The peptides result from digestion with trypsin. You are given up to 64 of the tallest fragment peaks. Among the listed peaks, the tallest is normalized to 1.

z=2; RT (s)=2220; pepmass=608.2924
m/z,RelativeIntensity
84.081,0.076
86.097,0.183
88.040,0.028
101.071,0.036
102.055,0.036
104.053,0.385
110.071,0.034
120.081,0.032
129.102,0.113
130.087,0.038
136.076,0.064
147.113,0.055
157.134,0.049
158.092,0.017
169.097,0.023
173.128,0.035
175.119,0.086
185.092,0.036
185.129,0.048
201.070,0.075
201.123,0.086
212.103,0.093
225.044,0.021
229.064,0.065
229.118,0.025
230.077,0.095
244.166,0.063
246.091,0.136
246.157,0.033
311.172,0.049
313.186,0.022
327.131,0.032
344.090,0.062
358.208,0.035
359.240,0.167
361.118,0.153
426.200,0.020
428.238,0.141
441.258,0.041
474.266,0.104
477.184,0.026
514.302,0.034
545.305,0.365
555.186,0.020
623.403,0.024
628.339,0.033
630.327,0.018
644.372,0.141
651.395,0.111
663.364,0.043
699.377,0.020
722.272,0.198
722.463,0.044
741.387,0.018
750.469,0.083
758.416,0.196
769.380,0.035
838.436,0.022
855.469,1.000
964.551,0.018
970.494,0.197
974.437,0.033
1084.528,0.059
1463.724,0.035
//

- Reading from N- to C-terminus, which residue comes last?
  Arginine, R.

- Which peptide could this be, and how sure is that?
  1. MNDPNVADLAR: secure, 99%

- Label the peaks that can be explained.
    86.097 immonium L/I
  88.040 immonium D
  104.053 immonium M
  157.134 int(LA-CO)
  158.092 y1-NH3
  175.119 y1
  185.129 int(LA)
  201.123 int(DL-CO)
  212.103 int(PN)
  229.064 b2-NH3
  229.118 int(DL)
  230.077 int(ND)
  246.091 b2
  246.157 y2
  311.172 int(PNV)
  327.131 int(NDP)
  344.090 b3-NH3
  359.240 y3
  361.118 b3
  426.200 int(DPNV)
  428.238 y8²⁺
  474.266 y4
  545.305 y5
  555.186 b5-NH3
  644.372 y6
  741.387 y7-NH3
  758.416 y7
  838.436 y8-NH3
  855.469 y8
  970.494 y9
  1084.528 y10

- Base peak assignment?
  At m/z 855.469 the ion is y8, which denotes the last 8 residues (PNVADLAR), charge 1+.

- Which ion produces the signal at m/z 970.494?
  The ion at m/z 970.494 is y9, corresponding to the last 9 residues (DPNVADLAR), charge 1+.